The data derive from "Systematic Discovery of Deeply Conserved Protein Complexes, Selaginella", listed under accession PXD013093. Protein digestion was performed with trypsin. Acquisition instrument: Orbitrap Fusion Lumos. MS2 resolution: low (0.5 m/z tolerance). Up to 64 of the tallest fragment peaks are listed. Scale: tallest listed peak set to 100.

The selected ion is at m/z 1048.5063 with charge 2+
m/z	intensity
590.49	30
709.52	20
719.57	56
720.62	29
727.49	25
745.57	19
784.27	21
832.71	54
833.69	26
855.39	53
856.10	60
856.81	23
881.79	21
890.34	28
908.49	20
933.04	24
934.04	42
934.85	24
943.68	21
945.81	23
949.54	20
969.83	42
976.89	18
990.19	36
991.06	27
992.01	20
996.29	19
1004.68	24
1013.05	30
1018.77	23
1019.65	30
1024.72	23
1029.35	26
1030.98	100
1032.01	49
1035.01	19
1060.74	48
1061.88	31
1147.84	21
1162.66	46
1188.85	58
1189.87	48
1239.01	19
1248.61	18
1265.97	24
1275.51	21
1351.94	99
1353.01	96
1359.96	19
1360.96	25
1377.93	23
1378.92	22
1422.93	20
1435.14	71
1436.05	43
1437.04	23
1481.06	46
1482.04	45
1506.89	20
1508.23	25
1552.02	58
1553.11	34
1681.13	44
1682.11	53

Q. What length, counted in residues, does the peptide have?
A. Peptide length = 20 residues.

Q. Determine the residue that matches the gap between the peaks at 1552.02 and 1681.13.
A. For a gap of 129.11, the match is glutamate (E), with residue mass 129.04.

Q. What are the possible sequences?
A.
#1 GTTGVEAEYQDLLEASDVAK | 99%

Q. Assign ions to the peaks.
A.
590.49: y6
719.57: y7
720.62: y7+i
727.49: b8-H2O
745.57: b8
832.71: y8
833.69: y8+i
881.79: y16-H2O²⁺
908.49: b9
945.81: y9
969.83: y18²⁺
1018.77: b10-H2O
1060.74: y10
1061.88: y10+i
1188.85: y11
1189.87: y11+i
1351.94: y12
1353.01: y12+i
1359.96: b13-H2O
1360.96: b13-NH3
1377.93: b13
1378.92: b13+i
1481.06: y13
1482.04: y13+i
1506.89: b14
1552.02: y14
1553.11: y14+i
1681.13: y15
1682.11: y15+i